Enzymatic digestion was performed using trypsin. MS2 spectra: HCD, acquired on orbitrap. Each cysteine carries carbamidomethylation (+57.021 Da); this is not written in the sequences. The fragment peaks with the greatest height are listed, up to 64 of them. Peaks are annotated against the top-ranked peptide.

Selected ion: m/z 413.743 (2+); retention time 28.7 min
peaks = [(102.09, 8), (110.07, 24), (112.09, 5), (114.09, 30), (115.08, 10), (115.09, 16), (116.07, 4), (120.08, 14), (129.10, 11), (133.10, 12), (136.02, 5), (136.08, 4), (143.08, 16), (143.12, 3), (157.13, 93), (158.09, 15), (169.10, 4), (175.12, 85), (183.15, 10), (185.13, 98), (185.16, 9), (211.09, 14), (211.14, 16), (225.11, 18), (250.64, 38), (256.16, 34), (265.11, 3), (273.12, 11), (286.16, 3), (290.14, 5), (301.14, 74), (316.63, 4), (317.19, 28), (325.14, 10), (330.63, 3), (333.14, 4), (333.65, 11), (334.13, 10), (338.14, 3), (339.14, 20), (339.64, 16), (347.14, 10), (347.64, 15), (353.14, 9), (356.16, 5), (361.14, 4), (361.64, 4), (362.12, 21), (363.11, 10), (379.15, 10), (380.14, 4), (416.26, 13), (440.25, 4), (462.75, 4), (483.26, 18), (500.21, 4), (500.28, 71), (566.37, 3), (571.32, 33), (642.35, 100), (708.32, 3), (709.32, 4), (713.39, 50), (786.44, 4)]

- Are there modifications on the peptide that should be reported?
  No, none.

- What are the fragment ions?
  175.12 [y1]; 290.14 [y2]; 500.28 [y4]; 250.64 [y4^2+]; 571.32 [y5]; 286.16 [y5^2+]; 642.35 [y6]; 713.39 [y7]; 185.13 [b2]; 256.16 [b3]; 158.09 [y1-NH3]; 273.12 [y2-NH3]; 483.26 [y4-NH3]; 157.13 [a2]; 115.09 [internal-AA-CO]; 143.08 [internal-AA]; 169.10 [internal-AP]; 183.15 [internal-PL-CO]; 211.14 [internal-PL]; 112.09 [R-NH3 immonium]

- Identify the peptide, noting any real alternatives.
  LAAAPLDR, 99%

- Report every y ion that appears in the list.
  y1, y2, y4, y5, y6 and y7.

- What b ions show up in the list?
  b2 and b3.

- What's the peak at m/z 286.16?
  Ion: y5^2+. m/z: 286.16. Corresponds to the last 5 residues (APLDR), charge 2+.